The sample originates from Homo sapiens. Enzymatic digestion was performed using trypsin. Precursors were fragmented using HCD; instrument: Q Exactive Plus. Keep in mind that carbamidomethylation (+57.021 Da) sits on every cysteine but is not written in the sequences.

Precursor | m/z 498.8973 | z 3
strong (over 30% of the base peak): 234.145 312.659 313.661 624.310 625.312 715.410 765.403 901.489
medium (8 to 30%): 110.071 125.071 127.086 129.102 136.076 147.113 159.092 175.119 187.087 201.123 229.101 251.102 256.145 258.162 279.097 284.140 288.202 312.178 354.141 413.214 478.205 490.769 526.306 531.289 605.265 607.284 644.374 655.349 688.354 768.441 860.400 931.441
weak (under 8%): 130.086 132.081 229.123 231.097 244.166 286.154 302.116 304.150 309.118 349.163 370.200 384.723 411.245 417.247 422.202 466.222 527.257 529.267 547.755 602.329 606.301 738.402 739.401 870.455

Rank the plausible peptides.
  VWDYAGDNYVHR | firm, 99%

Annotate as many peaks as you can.
y7+ = 860.400, y8+ = 931.441, y1+ = 175.119, immonium H = 110.071, immonium Y = 136.076, immonium W = 159.092, a2+ = 258.162, y10++ = 605.265, y2+ = 312.178, y5+ = 688.354, y8++ = 466.222, y3+ = 411.245, b2+ = 286.154, y9++ = 547.755